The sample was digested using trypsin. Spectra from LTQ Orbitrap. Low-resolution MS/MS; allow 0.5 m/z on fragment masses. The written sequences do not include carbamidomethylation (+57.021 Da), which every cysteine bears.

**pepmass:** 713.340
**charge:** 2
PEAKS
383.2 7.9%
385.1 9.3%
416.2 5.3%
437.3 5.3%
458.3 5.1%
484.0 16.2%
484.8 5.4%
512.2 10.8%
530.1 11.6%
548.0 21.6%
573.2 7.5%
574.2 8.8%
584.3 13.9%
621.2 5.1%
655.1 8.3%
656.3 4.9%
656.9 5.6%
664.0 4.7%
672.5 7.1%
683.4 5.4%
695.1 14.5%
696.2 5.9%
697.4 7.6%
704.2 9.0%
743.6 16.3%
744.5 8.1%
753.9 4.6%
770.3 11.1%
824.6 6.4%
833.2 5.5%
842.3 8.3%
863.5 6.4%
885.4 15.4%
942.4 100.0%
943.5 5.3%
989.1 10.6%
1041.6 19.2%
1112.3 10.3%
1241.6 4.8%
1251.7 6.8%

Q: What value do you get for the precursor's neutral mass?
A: 1424.665 Da, i.e. (m/z − 1.00728) × 2.

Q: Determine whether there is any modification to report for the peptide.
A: The answer is no.

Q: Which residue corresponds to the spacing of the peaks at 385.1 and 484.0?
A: The gap is 98.9, which matches valine (V), residue mass 99.1.

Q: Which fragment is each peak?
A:
437.3  y3
584.3  y4
770.3  y5
885.4  y6
942.4  y7
1041.6  y8
1112.3  y9
1241.6  y10
621.2  y10^2
656.9  y11^2
385.1  b4
484.0  b5
842.3  b8
989.1  b9
512.2  y8-H2O^2
704.2  parent-H2O^2
943.5  y7+i

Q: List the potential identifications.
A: IAEAVGDWFFDR
P(correct): 99%

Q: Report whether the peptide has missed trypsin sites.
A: Missed sites: 0.

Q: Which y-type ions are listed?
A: y3, y4, y5, y6, y7, y8, y9, y10 and y11.